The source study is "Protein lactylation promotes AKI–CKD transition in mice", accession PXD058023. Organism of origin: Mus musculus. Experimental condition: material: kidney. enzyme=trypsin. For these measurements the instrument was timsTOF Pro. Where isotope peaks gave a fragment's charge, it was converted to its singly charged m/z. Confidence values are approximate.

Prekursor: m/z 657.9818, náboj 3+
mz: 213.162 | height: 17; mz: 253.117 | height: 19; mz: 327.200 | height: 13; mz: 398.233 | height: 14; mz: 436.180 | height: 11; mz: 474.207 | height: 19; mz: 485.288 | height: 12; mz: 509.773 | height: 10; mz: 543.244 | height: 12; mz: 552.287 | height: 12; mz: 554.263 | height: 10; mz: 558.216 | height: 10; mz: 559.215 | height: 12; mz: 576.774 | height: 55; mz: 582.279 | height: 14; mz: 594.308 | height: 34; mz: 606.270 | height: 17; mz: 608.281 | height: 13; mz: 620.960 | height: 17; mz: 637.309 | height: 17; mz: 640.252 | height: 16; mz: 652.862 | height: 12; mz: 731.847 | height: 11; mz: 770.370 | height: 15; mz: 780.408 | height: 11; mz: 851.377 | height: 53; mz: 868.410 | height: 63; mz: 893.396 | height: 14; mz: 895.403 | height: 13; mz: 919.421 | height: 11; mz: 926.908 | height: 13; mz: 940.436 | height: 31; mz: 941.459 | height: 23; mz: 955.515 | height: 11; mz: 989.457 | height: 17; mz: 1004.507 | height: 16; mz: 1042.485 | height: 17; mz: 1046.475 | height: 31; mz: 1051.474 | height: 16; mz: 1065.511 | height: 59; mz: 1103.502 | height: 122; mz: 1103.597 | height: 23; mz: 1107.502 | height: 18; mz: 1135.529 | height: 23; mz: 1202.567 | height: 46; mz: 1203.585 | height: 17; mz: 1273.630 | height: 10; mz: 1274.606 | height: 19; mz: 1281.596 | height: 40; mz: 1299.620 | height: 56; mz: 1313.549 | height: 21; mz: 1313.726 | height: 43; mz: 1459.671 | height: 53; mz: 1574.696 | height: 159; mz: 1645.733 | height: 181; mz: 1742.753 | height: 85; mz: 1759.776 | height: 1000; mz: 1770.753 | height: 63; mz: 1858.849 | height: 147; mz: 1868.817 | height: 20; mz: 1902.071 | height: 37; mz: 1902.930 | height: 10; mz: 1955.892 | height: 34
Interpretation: LVNADGEAVYC(+57.02)K(+58.01)FHYK
Confidence: moderate, 75%
Not ruled out: none of these (very weak, 25%)
Neutral mass: 1970.924 Da
Explained peaks: 213.162 -> b2; 327.200 -> b3; 594.308 -> y4; 637.309 -> y9++; 770.370 -> b8; 780.408 -> y5; 940.436 -> y6; 1103.502 -> y7; 1202.567 -> y8; 1459.671 -> y11; 1574.696 -> y12; 1645.733 -> y13; 1742.753 -> y14-NH3; 1759.776 -> y14; 1858.849 -> y15